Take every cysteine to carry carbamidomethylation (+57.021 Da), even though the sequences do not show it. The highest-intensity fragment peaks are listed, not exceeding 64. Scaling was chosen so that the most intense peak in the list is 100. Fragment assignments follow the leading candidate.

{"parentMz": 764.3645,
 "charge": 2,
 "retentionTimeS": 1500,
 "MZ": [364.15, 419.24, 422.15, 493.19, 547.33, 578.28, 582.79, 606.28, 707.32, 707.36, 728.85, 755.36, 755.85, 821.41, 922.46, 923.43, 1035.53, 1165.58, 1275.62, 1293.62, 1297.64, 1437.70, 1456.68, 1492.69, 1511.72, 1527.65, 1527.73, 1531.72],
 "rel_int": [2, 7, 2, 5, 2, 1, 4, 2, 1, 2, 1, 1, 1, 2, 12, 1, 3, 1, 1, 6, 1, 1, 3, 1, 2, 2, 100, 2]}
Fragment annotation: {"419.24": "y3 +PFR", "547.33": "y4 +K", "707.36": "y5 +C", "821.41": "y6 +N", "922.46": "y7 +T", "1035.53": "y8 +I", "582.79": "y9++ +E", "1293.62": "y10 +E", "1456.68": "y11 +Y", "728.85": "y11++", "364.15": "b3 +AYE", "493.19": "b4 +E", "606.28": "b5 +I", "707.32": "b6 +T", "1275.62": "y10-H2O", "578.28": "a5", "755.36": "precursor-H2O++", "755.85": "precursor-NH3++", "1527.73": "precursor", "422.15": "internal YEE"}
Rank 1: AYEEITNCKPFR (prob. 99%)
Calculated mass: 1526.7188 Da
Precursor mass error: -2.8 ppm
Cleavages seen: 9 of 11
Source protein: TonB-dependent outer membrane receptor ChvT (chvT, A0A0H3CCA6)
Residues the ladder does not order: P10-R12

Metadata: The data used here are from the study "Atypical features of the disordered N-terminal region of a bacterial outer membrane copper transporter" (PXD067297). Taxonomy: Caulobacter vibrioides NA1000. Experimental condition: strain: NA1000; medium: PYE. Digestion enzyme: trypsin. Data were collected on timsTOF Pro.